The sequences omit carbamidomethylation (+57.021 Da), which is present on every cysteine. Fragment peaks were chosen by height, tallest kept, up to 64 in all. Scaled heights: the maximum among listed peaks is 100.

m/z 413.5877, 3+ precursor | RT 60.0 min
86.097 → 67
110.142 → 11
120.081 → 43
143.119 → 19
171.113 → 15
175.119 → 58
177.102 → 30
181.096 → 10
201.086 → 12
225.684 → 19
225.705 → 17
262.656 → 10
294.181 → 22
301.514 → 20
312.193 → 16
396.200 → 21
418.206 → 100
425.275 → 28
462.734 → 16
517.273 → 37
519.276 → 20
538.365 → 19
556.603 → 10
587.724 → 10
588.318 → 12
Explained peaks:
86.10,imm L/I
143.12,int(AV-CO)
171.11,int(AV)
175.12,y1
181.10,y3 2+
294.18,b3-H2O
312.19,b3
418.21,y4
425.28,b4
517.27,y5
538.37,b5
588.32,y6
Suggested sequence: LPTLLLAVGADR
Probability correct: 99%
Mods: none
Error: +1.5 ppm
Intensity explained: 62%
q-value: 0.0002
Source protein: Lysine--tRNA ligase (lysS, A0ABY6I9K9)
Residues: 559-570
Taxon: Streptomyces peucetius
Order taken from the database: L1-T3, A10-D11

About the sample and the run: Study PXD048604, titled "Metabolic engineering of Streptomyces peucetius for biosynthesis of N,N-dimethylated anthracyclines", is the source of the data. Sample species: Streptomyces peucetius subsp. caesius. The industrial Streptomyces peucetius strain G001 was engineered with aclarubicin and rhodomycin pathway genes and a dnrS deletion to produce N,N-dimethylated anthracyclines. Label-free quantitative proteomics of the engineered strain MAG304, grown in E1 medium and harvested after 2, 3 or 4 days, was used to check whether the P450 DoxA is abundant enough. Proteins were proteolysed with trypsin. MS2 spectra: HCD, acquired on Q Exactive HF.